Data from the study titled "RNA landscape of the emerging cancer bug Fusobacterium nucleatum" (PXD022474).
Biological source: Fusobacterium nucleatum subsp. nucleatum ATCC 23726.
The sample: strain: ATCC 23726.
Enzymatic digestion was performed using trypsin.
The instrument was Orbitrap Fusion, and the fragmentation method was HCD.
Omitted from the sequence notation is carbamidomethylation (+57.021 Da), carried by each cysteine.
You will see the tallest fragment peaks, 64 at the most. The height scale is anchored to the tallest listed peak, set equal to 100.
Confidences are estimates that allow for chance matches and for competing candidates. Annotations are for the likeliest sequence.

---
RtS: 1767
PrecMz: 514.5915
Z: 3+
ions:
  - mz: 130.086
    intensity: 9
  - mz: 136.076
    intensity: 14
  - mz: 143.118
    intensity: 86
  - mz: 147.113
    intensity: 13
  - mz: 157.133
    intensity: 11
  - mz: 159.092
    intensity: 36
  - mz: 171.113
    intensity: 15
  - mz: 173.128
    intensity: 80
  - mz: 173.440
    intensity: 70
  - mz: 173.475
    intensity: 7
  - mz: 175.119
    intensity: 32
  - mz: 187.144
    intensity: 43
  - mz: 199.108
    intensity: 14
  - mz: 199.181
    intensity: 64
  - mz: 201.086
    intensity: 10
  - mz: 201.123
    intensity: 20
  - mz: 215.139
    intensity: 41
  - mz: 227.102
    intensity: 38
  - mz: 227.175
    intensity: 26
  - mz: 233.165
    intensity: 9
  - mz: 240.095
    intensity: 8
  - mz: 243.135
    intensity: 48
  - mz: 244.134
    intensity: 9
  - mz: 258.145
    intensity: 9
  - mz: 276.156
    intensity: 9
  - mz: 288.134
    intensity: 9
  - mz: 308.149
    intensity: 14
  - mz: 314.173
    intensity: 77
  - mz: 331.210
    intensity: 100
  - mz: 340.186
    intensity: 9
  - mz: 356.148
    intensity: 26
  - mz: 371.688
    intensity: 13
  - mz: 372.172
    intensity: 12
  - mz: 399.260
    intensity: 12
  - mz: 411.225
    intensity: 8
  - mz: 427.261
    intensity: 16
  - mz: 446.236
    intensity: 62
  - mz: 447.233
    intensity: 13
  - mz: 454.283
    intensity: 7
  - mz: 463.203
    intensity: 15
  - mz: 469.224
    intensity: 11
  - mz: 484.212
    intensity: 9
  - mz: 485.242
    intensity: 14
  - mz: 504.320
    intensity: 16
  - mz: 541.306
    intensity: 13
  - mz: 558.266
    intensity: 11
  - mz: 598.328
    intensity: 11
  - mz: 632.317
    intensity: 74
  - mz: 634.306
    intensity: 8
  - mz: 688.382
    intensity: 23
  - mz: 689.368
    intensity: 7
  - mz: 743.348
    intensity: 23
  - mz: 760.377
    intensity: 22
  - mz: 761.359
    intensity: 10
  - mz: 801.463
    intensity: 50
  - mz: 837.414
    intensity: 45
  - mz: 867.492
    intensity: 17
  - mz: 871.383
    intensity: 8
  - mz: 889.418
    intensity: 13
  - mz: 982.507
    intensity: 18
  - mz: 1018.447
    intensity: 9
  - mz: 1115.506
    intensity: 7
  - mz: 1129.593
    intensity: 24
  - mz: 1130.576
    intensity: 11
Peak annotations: y1 +R at 175.119; y3 +GV at 331.210; y4 +D at 446.236; y5 +W at 632.317; y6 +Q at 760.377; y7 +E at 889.418; y8 +E at 1018.447; y9 +P at 1115.506; y9(2+) at 558.266; b2 +LE at 243.135; b3 +A at 314.173; b4 +L at 427.261; y5-NH3(2+) at 308.149; y6-NH3 at 743.348; y6-H2O(2+) at 371.688; y6-NH3(2+) at 372.172; a2 at 215.139; a4 at 399.260; LPE internal at 340.186; PEE internal at 356.148; EALP internal at 411.225; imm(W) at 159.092
Leading candidate: LEALPEEQWDGVR
Conf.: confident
Modifications: none | Calculated mass: 1540.7522 Da | Precursor mass error: +0.3 ppm | Bonds covered: 10 of 12 | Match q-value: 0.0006 | Source protein: 2-hydroxyglutaryl-CoA dehydratase D-component (hgdB, D5RC19) | Residues: 222-234 | Stretches of unproven order: L1-E2, G11-V12